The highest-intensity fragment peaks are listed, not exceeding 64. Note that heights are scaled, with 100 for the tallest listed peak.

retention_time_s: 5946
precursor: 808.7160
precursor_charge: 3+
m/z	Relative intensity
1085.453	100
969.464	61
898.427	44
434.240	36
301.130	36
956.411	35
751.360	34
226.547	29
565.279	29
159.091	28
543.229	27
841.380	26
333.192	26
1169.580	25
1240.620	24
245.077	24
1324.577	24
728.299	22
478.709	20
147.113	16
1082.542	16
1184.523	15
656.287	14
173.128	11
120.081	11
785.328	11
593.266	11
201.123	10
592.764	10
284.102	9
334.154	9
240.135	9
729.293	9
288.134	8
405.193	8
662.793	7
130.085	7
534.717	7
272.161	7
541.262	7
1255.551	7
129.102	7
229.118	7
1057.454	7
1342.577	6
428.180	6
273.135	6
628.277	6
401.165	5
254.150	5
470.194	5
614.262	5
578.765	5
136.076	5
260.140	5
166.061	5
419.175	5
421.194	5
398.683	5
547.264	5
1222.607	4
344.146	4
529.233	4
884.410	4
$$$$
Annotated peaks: 147.113: y1 +K; 333.192: y2 +W; 434.240: y3 +T; 565.279: y4 +M; 751.360: y5 +W; 898.427: y6 +F; 969.464: y7 +A; 1082.542: y8 +L; 1169.580: y9 +S; 1240.620: y10 +A; 301.130: b2 +YH; 614.262: b5 +PDT; 728.299: b6 +N; 841.380: b7 +L; 421.194: b7^2; 956.411: b8 +D; 478.709: b8^2; 1085.453: b9 +E; 543.229: b9^2; 1184.523: b10 +V; 592.764: b10^2; 1255.551: b11 +A; 628.277: b11^2; 1342.577: b12 +S; 129.102: y1-18; 130.085: y1-17; 547.264: y4-18; 1222.607: y10-18; 470.194: b8-17^2; 534.717: b9-17^2; 1324.577: b12-18; 662.793: b12-18^2; 273.135: a2; 1057.454: a9; 173.128: internal-SL-28; 201.123: internal-SL; 229.118: internal-LD; 245.077: internal-DE; 254.150: internal-ASL-18; 260.140: internal-TW-28; 272.161: internal-ASL; 288.134: internal-TW; 334.154: internal-FW; 344.146: internal-DEV; 401.165: internal-WMT-18; 405.193: internal-AFW; 419.175: internal-WMT; 428.180: internal-PDTN; 541.262: internal-PDTNL; 656.287: internal-PDTNLD; 120.081: imm(F); 136.076: imm(Y); 159.091: imm(W); 593.266: b10^2 iso1
Best candidate: YHPDTNLDEVASLAFWMTWK
Probability: 99%
Formula: C113H158N26O32S
Share of listed intensity explained: 91%
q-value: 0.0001

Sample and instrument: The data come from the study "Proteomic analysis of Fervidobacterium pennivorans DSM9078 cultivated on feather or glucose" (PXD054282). Organism: Fervidobacterium pennivorans DSM 9078. Conditions of this sample: strain: DSM 9078; genome: CP003260. The protease here was trypsin. What were the spectra measured on? Orbitrap Exploris 480.